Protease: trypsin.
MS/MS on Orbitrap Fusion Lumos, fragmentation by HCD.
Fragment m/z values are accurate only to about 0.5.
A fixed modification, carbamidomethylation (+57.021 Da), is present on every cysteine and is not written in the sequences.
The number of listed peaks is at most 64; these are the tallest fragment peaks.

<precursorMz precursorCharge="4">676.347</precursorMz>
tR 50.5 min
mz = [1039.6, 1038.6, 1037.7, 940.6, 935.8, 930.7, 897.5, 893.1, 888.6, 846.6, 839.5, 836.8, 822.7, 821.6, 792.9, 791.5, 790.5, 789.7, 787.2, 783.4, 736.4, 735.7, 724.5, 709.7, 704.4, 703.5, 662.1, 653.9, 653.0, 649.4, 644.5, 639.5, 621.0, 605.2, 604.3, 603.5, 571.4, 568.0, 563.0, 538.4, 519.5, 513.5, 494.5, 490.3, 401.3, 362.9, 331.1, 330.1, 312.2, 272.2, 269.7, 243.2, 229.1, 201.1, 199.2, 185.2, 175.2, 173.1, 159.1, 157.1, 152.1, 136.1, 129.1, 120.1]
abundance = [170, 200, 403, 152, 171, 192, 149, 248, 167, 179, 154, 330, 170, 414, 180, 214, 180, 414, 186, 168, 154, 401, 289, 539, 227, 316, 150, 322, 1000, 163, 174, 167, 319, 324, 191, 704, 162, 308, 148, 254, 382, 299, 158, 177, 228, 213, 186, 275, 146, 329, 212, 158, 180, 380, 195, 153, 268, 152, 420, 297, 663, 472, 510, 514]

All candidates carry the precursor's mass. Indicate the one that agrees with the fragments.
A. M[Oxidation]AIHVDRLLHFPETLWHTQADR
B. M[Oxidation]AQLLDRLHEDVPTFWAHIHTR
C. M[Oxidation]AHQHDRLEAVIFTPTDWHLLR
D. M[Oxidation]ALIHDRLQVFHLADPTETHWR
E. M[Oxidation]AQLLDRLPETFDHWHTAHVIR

Answer: C

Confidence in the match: secure, 99%
Assigned peaks:
120.1: immonium F
157.1: y1-H2O
159.1: immonium W
175.2: y1
201.1: b2-H2O or y3++
269.7: y4++
362.9: y5++
401.3: y3
519.5: y8++
538.4: y4
568.0: b9++
603.5: b10++
653.0: b11++
709.7: b12++
724.5: y5
736.4: b6
783.4: y19+++ or b13++
839.5: y6
940.6: y7
1037.7: y8
1038.6: y8 iso1